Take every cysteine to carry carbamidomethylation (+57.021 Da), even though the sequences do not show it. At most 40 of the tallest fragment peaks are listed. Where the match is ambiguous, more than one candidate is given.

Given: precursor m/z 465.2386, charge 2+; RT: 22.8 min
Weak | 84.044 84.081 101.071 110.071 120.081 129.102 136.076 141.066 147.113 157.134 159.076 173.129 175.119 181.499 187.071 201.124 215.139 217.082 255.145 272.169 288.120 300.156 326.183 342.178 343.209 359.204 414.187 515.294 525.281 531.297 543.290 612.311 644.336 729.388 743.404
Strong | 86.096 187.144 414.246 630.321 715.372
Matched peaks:
ion	m/z
y(1)	175.119
y(2)	272.169
y(3)	343.209
y(4)	414.246
y(5)	543.290
y(6)	630.321
y(7)	743.404
b(2)	187.071
b(3)	300.156
y(2)-NH3	255.145
y(3)-NH3	326.183
y(5)-H2O	525.281
y(6)-H2O	612.311
a(2)	159.076
int. IS-CO	173.129
int. IS	201.124
int. SE	217.082
int. SEA	288.120
Imm-E-H2O	84.044
Imm-L/I	86.096
Best hit: DAISEAAPR
Match confidence: 0.99
Mods: none | Precursor mass error: +1.3 ppm | Intensity explained: 66% | Bond coverage: 7 of 8 | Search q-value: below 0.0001 | Protein match: DNA-directed RNA polymerase II RPB5 (POLR2E, A0A125YNC1) | Observed mass: 928.463 Da | Order taken from the database: D1-A2

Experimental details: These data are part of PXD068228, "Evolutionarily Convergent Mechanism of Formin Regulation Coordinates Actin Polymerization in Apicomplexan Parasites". The analysed material came from Toxoplasma gondii ME49. Conditions of this sample: strain: ME49; extract: in-gel tryptic digest. The digestion used trypsin. Run on Orbitrap Eclipse.